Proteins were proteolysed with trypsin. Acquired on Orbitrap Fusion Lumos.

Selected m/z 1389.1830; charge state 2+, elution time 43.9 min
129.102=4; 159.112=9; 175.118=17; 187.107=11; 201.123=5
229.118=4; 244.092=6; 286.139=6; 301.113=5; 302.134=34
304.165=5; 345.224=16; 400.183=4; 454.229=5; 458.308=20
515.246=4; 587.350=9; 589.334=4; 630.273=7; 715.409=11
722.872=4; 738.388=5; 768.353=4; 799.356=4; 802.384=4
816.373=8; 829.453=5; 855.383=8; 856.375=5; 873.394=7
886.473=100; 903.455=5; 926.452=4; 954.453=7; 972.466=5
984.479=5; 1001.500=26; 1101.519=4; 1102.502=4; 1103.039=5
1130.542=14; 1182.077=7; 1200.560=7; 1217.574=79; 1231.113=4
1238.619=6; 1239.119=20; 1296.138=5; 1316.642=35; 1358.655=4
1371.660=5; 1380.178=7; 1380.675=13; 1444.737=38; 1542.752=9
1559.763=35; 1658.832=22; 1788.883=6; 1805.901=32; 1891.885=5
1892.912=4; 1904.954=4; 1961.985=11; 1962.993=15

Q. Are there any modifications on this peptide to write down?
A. No modifications to list.

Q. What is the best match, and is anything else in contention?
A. SVDLGTNEGVFVDKVSEDGNGAEIGLR, firm, 99%

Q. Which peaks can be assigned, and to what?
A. 159.112: a2, 175.118: y1, 187.107: b2, 201.123: int DL-CO, 229.118: int DL, 244.092: int NE, 286.139: int DLG, 301.113: int NEG, 302.134: b3, 304.165: int GVF, 345.224: y3, 400.183: int NEGV, 454.229: b5-H2O, 458.308: y4, 587.350: y5, 715.409: y7, 722.872: y14++, 816.373: b8, 829.453: y8, 855.383: b9-H2O, 856.375: b9-NH3, 873.394: b9, 886.473: y9, 903.455: y17++, 954.453: b10-H2O, 972.466: b10, 984.479: y10-NH3, 1001.500: y10, 1101.519: b11-H2O, 1102.502: b11-NH3, 1103.039: y21++, 1130.542: y11, 1182.077: y23++, 1217.574: y12, 1238.619: y24++, 1296.138: y25++, 1316.642: y13, 1380.178: parent-H2O++, 1380.675: parent-NH3++, 1444.737: y14, 1559.763: y15, 1658.832: y16, 1788.883: y17-NH3, 1805.901: y17, 1891.885: b18, 1904.954: y18, 1961.985: y19, 1962.993: y19 isotope

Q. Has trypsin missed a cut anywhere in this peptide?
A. 1, C-terminal to K14.

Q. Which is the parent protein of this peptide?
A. Deoxyribonuclease HsdR (CTM58_00670, A0A2M8TS53), residues 300 to 326; number of other genes with the same peptide: 8.

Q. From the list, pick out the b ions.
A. b2, b3, b8, b9, b10 and b18.

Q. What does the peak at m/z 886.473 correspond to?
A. m/z 886.473 represents y9, namely the last 9 residues (GNGAEIGLR), charge 1+.